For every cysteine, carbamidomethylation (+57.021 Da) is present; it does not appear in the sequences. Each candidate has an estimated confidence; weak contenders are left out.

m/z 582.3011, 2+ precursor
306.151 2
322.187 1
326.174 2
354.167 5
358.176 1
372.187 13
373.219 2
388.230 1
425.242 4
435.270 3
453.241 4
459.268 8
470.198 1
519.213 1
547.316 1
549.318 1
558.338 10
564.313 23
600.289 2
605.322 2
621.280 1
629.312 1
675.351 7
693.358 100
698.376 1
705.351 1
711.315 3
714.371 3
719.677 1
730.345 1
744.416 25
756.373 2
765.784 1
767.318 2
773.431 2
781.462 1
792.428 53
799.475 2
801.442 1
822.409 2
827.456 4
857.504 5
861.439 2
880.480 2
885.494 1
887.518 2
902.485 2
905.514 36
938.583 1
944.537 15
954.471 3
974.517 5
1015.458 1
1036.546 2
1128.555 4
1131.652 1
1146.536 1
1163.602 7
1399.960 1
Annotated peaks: y5 at 693.358, y6 at 792.428, y7 at 905.514, y4 at 564.313, y5-H2O at 675.351, precursor at 1163.602, b3-H2O at 354.167, b4-H2O at 453.241, y3 at 435.270, b6-H2O at 711.315, b5 at 600.289, y2 at 322.187
Peptide matches:
- EELVEEIFR [high]
PTMs: none | Theoretical neutral mass: 1162.5870 Da | Cleavages seen: 6 of 8 | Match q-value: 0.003 | Measured neutral mass: 1162.588 Da | Order taken from the database: F8-R9

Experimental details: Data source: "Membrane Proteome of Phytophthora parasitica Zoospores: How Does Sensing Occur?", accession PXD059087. Origin (species): Phytophthora nicotianae. Sample conditions: material: zoospore flagella membrane fraction; time: zoospore stage; medium: V8 liquid medium, then 2% water agar for 7 days, zoospores released in water; extract: membrane-enriched (Mem-PER), SDS-PAGE gel band in-gel tryptic digest. The peptides result from digestion with trypsin. Measured on timsTOF Pro.